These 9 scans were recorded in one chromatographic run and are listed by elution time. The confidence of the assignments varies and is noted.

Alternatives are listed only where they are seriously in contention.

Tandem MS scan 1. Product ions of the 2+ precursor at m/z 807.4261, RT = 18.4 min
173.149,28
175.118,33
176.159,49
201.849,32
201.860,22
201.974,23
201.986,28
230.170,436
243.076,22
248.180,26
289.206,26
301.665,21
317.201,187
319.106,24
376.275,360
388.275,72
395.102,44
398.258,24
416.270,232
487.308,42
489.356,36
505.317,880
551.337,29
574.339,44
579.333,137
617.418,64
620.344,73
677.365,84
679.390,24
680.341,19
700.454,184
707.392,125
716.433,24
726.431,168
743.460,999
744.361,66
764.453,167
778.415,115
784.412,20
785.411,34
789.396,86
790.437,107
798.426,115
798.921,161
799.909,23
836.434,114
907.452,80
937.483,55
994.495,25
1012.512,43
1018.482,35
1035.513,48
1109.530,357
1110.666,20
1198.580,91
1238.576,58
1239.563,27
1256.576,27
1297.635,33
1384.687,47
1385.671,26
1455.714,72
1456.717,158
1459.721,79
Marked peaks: none made
Peptide call: unknown

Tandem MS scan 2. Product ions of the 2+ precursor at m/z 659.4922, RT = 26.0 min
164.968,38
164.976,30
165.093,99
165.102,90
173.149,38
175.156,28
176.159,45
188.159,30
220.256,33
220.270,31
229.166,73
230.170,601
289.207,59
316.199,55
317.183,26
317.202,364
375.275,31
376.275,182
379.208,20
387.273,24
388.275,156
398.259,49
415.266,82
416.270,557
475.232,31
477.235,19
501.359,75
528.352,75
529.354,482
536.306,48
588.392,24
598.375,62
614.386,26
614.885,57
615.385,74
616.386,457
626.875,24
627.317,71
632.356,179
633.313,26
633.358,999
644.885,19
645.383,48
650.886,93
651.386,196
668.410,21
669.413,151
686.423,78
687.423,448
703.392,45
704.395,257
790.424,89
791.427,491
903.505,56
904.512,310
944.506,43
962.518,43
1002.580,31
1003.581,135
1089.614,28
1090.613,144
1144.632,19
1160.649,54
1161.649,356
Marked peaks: none made
Peptide call: no peptide assigned
A peptide near this m/z would explain some peaks: (tmt)-SVISAPC(cam)K(tmt)/2 at m/z 660.39, with y1 376.28, b2 416.27, b3 529.35, y2 536.31, b4 616.39, y3 633.36, b5 687.42, y4 704.40, y5 791.43, y6 904.51, b7 944.51, y7 1003.58

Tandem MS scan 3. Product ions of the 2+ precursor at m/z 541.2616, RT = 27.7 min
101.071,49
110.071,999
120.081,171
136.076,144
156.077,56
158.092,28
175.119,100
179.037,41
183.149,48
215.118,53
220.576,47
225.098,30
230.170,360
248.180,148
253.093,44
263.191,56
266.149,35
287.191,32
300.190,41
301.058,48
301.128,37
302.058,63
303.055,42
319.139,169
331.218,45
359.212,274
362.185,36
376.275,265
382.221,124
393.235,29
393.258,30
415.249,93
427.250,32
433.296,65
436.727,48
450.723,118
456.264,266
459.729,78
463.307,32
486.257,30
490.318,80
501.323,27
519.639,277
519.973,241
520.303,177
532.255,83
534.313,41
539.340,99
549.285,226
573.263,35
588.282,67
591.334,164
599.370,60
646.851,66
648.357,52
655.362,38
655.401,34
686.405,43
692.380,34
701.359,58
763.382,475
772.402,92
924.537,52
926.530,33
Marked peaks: none made
Peptide call: not identified

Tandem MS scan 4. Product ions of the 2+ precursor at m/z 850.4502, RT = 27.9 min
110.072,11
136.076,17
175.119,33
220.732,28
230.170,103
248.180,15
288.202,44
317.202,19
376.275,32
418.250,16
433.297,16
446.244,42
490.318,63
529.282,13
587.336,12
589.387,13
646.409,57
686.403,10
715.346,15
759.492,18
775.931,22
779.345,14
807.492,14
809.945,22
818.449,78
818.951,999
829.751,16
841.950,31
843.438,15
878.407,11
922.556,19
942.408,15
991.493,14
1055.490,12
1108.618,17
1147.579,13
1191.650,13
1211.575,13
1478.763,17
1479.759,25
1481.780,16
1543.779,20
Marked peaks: none made
Peptide call: not identified

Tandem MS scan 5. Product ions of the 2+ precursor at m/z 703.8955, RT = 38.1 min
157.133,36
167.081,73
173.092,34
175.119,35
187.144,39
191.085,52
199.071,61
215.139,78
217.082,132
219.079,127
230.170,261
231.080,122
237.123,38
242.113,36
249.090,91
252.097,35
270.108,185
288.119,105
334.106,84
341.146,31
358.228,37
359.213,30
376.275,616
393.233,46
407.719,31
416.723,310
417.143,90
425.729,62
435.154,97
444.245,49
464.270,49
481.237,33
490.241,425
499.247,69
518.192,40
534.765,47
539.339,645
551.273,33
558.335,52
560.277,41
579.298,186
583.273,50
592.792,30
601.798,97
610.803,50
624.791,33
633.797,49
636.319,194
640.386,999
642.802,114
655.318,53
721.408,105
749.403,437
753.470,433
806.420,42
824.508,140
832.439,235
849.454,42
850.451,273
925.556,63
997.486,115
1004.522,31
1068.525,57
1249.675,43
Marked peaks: none made
Peptide call: unidentified
A peptide near this m/z would explain some peaks: (tmt)-YADGLTM(ox)ADTAITYK(tmt)/3 at m/z 703.37, with y1 376.28, b2 464.27, y2 539.34, b3 579.30, b4 636.32, y3 640.39, b5 749.40, y4 753.47, y5 824.51, b6 850.45, y6 925.56, b7 997.49, b8 1068.53

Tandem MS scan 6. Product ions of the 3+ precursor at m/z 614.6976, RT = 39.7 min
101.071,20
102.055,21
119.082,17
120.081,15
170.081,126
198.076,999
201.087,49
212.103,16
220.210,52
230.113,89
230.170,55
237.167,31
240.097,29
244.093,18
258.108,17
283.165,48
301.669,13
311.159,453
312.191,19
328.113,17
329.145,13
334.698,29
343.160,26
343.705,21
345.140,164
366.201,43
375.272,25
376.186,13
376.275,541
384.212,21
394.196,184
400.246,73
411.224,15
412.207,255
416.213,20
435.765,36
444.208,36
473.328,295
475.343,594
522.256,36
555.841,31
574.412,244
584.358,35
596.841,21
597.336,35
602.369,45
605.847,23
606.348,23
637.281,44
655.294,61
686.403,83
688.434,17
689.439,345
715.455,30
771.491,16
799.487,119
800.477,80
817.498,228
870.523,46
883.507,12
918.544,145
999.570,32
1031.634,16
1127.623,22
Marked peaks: none made
Peptide call: unknown

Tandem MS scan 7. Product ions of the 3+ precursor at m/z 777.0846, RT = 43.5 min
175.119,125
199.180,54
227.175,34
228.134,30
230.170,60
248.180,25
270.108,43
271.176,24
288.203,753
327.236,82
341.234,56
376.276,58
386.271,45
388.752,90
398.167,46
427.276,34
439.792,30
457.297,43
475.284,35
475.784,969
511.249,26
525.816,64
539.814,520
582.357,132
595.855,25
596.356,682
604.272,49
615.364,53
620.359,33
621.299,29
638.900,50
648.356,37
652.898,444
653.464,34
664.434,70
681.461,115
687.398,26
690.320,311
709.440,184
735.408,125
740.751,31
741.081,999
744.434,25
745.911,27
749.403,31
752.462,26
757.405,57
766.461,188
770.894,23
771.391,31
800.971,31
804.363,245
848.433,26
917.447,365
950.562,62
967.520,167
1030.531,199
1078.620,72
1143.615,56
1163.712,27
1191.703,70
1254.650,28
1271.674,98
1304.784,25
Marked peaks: none made
Peptide call: not identified

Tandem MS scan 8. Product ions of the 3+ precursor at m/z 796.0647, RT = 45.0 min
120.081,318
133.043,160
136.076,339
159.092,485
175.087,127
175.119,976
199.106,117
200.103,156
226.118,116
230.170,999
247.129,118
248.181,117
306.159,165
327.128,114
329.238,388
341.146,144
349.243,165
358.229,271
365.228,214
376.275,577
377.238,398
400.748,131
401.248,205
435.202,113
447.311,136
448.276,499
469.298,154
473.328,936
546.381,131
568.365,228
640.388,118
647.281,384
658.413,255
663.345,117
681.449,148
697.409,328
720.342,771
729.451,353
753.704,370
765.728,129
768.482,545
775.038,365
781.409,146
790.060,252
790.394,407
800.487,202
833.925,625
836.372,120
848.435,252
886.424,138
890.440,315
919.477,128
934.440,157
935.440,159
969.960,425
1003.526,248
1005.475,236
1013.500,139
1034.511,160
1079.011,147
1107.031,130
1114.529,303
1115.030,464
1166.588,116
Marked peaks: none made
Peptide call: unidentified

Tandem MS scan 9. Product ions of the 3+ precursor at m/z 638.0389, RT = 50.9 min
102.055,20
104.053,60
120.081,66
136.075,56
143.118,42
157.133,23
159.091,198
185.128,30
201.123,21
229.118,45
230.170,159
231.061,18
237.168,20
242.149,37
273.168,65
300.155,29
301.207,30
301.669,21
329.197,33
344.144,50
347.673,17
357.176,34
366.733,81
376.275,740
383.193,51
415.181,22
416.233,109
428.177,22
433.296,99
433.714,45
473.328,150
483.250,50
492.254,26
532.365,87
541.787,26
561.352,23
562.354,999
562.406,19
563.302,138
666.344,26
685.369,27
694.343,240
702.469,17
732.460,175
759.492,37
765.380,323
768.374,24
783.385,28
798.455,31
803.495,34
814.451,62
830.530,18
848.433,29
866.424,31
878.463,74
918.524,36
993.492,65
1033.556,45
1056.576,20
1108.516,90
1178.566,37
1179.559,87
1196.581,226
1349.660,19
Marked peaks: none made
Peptide call: no peptide assigned

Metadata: Species: Oceanidesulfovibrio marinus. A sulfate-reducing bacterium isolated from deep-sea cold seep sediment was grown in sulfate-reducing medium with different added sulfur sources (sulfate, thiosulfate, sulfite, sulfide) or incubated in situ at a cold seep versus the laboratory, and its proteome was compared by TMT-labelled quantitative proteomics. The runs are high-pH reverse-phase fractions of a pooled TMT-labelled peptide mixture. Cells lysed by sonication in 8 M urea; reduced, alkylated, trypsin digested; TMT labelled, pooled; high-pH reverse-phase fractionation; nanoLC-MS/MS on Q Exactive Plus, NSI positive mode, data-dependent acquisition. The sample: run type: fraction series; strain: CS1; material: cells. The proteins were cleaved with trypsin. Spectra were recorded on Q Exactive Plus using HCD fragmentation.